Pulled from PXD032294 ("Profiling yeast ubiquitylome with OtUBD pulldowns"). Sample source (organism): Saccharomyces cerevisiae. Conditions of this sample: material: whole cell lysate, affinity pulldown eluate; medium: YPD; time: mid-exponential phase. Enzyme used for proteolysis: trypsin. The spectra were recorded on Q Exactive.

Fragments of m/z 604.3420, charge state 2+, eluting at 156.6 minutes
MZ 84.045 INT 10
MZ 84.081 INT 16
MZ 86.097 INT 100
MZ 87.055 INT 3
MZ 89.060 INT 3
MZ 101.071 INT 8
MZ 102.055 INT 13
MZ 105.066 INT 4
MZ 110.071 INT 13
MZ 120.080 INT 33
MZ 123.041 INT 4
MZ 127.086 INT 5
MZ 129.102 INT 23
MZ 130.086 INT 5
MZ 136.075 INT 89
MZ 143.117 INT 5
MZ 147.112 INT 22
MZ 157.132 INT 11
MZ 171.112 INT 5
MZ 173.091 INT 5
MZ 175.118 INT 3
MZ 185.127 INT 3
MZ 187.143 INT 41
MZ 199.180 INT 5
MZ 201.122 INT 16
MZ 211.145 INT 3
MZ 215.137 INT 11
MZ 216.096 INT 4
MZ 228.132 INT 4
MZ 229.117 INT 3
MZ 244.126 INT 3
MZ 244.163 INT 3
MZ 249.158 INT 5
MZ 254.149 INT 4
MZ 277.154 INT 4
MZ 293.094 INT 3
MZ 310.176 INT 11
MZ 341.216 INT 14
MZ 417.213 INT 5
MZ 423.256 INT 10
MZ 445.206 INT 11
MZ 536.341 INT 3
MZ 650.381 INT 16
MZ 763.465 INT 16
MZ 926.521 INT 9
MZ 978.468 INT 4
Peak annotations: 84.045 [a1]; 84.081 [imm. K-NH3]; 86.097 [imm. L/I]; 87.055 [imm. N]; 101.071 [imm. Q]; 129.102 [y1-H2O]; 130.086 [y1-NH3]; 136.075 [imm. Y]; 143.117 [internal-GI-CO]; 147.112 [y1]; 171.112 [internal-GI]; 228.132 [internal-LN]; 249.158 [internal-IY-CO]; 254.149 [a3]; 277.154 [internal-IY]; 310.176 [y2]; 341.216 [internal-LNL]; 417.213 [a4]; 423.256 [y3]; 445.206 [b4]; 536.341 [y4]; 650.381 [y5]; 763.465 [y6]; 926.521 [y7]
Peptide matches:
#1 [Gln->pyro-Glu]-QGIYLNLLYK [near certain, 99%]
Modified residues: cyclisation to pyroglutamate on the N-terminus; Monoisotopic mass: 1206.6649 Da; Explained intensity: 68%; Backbone bonds with an ion: 7 of 9; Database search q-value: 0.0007; Protein's organism: Saccharomyces cerevisiae